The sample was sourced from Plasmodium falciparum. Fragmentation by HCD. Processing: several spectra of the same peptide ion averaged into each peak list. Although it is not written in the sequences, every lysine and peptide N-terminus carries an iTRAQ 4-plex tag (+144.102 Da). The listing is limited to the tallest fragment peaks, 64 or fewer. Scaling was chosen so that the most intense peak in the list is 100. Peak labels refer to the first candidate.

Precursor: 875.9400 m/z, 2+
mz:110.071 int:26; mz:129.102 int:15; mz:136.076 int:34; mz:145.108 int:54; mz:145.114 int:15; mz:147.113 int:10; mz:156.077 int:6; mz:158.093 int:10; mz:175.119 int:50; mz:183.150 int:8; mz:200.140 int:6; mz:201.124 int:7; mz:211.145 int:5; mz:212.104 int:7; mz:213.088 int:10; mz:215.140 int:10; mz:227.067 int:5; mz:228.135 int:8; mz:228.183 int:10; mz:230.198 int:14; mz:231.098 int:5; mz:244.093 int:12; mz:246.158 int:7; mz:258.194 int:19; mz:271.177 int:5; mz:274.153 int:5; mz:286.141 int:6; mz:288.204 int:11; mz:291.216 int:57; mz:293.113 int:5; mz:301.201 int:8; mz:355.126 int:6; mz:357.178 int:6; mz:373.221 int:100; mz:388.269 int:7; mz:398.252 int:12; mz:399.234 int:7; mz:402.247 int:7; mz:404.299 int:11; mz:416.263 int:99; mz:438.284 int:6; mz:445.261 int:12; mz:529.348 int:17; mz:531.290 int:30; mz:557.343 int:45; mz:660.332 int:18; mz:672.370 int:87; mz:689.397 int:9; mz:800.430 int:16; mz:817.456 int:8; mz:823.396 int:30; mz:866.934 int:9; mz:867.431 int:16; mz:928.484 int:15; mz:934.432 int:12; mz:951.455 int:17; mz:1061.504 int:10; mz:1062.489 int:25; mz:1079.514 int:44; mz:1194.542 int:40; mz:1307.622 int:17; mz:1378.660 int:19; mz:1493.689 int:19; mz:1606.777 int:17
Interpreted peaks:
136.08 Imm-Y
145.11 intact tag
158.09 y1-17
175.12 y1
230.20 a1
244.09 int DQ
258.19 b1
271.18 y2-17
288.20 y2
293.11 int YE
357.18 int LDQ
373.22 b2
398.25 y3-18
399.23 y3-17
416.26 y3
529.35 a4
531.29 y4
557.34 b4
660.33 y5
672.37 b5
800.43 b6
823.40 y6
866.93 prec-18^2+
867.43 prec-17^2+
928.48 b7
934.43 y7-17
951.46 y7
1061.50 y8-18
1062.49 y8-17
1079.51 y8
1194.54 y9
1307.62 y10
1378.66 y11
1493.69 y12
What it could be: {"IDALDQQYEDQLR": "99%"}
Elemental formula: C72[13C]3H119N20[15N]O27 | Monoisotopic mass: 1749.8655 Da | Share of listed intensity explained: 74% | Backbone bonds with an ion: 12 of 12